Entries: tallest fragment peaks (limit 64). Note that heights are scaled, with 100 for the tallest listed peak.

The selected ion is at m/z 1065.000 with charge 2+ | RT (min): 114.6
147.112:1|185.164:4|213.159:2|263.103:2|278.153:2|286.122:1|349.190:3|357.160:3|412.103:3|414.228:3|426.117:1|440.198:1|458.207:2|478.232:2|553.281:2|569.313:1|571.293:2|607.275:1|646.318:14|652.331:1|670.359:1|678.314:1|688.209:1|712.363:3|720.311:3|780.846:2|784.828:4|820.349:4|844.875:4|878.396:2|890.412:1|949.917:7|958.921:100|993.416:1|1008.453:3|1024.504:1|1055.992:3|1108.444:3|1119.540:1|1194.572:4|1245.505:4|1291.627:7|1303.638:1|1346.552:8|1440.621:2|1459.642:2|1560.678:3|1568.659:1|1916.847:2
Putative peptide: LVPMGATITHDDEAAEEAMK
P(correct): 0.99
Molecular formula: C89H145N23O33S2; Matched intensity: 74%; Cleavages seen: 16 of 19; Source protein: Venom allergen/ancylostoma secreted protein-like 7 isoform 1 (G4XWX4); Measured neutral mass: 2127.985 Da; Peptide ends: one end was not made by the enzyme; Stretches of unproven order: P3-M4, G5-A6, E13-A14
Assigned peaks:
147.112:1 <y1>|185.164:4 <a2>|213.159:2 <b2>|263.103:2 <n/a>|278.153:2 <y2>|286.122:1 <internal PMG>|349.190:3 <y3>|357.160:3 <internal PMGA>|412.103:3 <n/a>|414.228:3 <n/a>|426.117:1 <n/a>|440.198:1 <n/a>|458.207:2 <internal PMGAT>|478.232:2 <y4>|553.281:2 <n/a>|569.313:1 <b6>|571.293:2 <internal PMGATI>|607.275:1 <y5>|646.318:14 <n/a>|652.331:1 <n/a>|670.359:1 <b7>|678.314:1 <y6>|688.209:1 <n/a>|712.363:3 <n/a>|720.311:3 <n/a>|780.846:2 <y14^2>|784.828:4 <n/a>|820.349:4 <n/a>|844.875:4 <y16^2>|878.396:2 <y8>|890.412:1 <n/a>|949.917:7 <y18-H2O^2>|958.921:100 <y18^2>|993.416:1 <y9>|1008.453:3 <y19^2>|1024.504:1 <n/a>|1055.992:3 <p-H2O^2>|1108.444:3 <y10>|1119.540:1 <n/a>|1194.572:4 <n/a>|1245.505:4 <y11>|1291.627:7 <n/a>|1303.638:1 <n/a>|1346.552:8 <y12>|1440.621:2 <n/a>|1459.642:2 <y13>|1560.678:3 <y14>|1568.659:1 <n/a>|1916.847:2 <y18>

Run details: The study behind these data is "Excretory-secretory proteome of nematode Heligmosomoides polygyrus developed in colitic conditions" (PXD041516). The sample was taken from Heligmosomoides polygyrus bakeri. L4 larvae collected 6 days post infection, cultured in vitro by sex; excretory-secretory proteins trypsin digested; LC-MS/MS on LTQ Orbitrap Elite (HCD); Mascot search against NCBInr Nematoda. Recorded for this sample: material: excretory-secretory products; time: L4 stage (6 days post infection). Digestion was done with trypsin. The peptides were measured on LTQ Orbitrap Elite.